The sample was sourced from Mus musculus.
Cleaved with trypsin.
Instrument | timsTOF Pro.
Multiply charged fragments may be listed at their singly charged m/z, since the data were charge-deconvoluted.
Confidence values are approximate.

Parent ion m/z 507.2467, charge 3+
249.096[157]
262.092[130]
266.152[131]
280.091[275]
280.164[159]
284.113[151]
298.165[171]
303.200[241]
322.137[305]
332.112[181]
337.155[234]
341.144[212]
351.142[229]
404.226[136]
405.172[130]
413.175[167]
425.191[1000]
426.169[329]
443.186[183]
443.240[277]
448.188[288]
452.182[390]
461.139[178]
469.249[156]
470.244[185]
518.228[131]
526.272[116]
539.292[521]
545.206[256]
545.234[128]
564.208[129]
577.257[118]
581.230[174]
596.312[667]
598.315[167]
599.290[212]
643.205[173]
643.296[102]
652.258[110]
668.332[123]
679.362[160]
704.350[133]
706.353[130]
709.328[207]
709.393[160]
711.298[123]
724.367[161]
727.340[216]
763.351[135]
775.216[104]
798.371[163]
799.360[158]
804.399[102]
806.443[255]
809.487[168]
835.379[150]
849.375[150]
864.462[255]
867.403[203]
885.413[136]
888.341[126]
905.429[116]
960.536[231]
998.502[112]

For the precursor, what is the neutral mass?
Computed: 1518.718 Da. Method: (m/z − 1.00728) × 3.

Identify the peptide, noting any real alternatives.
TWHPLSAEEGQHK
Estimated probability: 0.99
Also possible: n/a

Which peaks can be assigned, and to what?
- 425.191: b3
- 469.249: y4
- 704.350: b6-H2O
- 709.328: y6-H2O
- 727.340: y6
- 798.371: y7
- 867.403: y8-H2O
- 885.413: y8
- 998.502: y9